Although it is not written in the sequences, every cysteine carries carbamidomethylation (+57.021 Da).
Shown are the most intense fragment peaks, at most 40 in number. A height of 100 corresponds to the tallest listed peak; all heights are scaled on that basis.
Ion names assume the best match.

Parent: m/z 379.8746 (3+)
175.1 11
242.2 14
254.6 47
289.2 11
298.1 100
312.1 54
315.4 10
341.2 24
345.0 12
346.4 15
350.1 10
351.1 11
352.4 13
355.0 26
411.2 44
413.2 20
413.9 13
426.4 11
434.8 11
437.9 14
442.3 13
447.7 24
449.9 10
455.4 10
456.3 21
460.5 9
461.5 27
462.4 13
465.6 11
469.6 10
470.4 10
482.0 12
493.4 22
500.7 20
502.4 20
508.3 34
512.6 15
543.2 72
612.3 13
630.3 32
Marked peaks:
| m/z | ion |
|---|---|
| 175.1 | y1 |
| 312.1 | y2 |
| 411.2 | y3 |
| 508.3 | y4 |
| 254.6 | y4++ |
| 298.1 | y5++ |
| 434.8 | y8++ |
| 341.2 | b3 |
| 543.2 | b5 |
| 630.3 | b6 |
| 413.9 | b8++ |
| 612.3 | b6-H2O |
Candidate peptides:
1) LRASDSPVHR, probability 99%
Elemental formula: C47H80N18O15
Error: -2.7 ppm
Explained intensity: 52%
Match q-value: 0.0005

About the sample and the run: The study covers Mus musculus and Rattus norvegicus. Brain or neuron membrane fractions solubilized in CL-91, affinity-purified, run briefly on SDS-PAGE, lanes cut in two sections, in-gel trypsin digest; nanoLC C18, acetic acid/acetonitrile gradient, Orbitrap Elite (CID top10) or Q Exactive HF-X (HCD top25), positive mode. Sample details: material: brain membrane fraction; treatment: affinity purification with anti-GBRG2; method: Orbitrap Elite, CID top10. Digestion: trypsin. Method used for fragmentation: CID. Fragment m/z values are accurate only to about 0.5.